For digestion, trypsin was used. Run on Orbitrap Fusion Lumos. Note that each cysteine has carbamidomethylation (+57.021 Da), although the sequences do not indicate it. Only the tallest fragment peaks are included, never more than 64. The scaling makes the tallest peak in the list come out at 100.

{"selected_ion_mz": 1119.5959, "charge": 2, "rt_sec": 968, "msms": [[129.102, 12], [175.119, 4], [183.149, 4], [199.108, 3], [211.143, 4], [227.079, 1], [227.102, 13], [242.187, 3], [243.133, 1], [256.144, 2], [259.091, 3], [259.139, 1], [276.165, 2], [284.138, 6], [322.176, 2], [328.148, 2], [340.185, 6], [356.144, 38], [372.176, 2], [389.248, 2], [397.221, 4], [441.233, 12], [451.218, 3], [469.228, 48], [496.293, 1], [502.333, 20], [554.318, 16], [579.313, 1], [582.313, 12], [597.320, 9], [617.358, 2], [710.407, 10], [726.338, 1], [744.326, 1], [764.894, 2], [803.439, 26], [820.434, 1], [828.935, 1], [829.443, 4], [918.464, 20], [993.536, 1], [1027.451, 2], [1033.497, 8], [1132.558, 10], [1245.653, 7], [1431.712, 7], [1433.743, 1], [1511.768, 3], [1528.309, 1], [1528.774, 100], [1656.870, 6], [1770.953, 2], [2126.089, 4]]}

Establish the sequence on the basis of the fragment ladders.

The precursor ion at m/z 1119.5959 carries charge 2+, so its neutral mass is 2237.177 Da.

The y ladder begins at 19.018 (water plus a proton) and is read from the C-terminus:
y1 175.119: +156.101 = R
y2 276.165: +101.046 = T
y3 389.248: +113.083 = L/I
y4 502.333: +113.085 = L/I
y5 617.358: +115.025 = D
y6 803.439: +186.081 = W
y7 918.464: +115.025 = D
y8 1033.497: +115.033 = D
y9 1132.558: +99.061 = V
y10 1245.653: +113.095 = L/I
y12 1528.774: +283.121 = a mass that would fit P + W
y13 1656.870: +128.096 = K
Gap between the last y ion and the whole peptide (MH+): 581.31 = a gap, not read here

The b ions, taken from the N-terminus, build up from a proton (1.007):
b2 211.143: +210.136 = a mass that would fit L/I + P
b3 340.185: +129.042 = E
b4 469.228: +129.043 = E
b5 582.313: +113.085 = L/I
b6 710.407: +128.094 = K
b8 993.536: +283.129 = a mass that would fit P + W

Sequence with mass gaps: <210.136>EELK<283.129>LVDDWDLLTR. Read L as L or I.

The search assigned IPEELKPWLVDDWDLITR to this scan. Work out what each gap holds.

210.136 = IP (calculated 210.137)
283.129 = PW (calculated 283.132)
Its calculated mass is 2237.173 Da, and the precursor gives 2237.177.

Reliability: 0.99
Assignments: 175.12 y1 | 276.17 y2 | 389.25 y3 | 502.33 y4 | 617.36 y5 | 803.44 y6 | 918.46 y7 | 1033.50 y8 | 1132.56 y9 | 1245.65 y10 | 1431.71 y11 | 1528.77 y12 | 764.89 y12++ | 1656.87 y13 | 828.94 y13++ | 211.14 b2 | 340.19 b3 | 469.23 b4 | 582.31 b5 | 710.41 b6 | 993.54 b8 | 259.14 y2-NH3 | 322.18 b3-H2O | 451.22 b4-H2O | 183.15 a2 | 441.23 a4 | 554.32 a5 | 199.11 internal PE-CO | 227.10 internal PE | 242.19 internal LK | 243.13 internal EL | 256.14 internal PW-CO | 259.09 internal EE | 284.14 internal PW | 356.14 internal PEE | 372.18 internal EEL | 397.22 internal PWL | 496.29 internal PWLV | 597.32 internal PEELK | 726.34 internal PWLVDD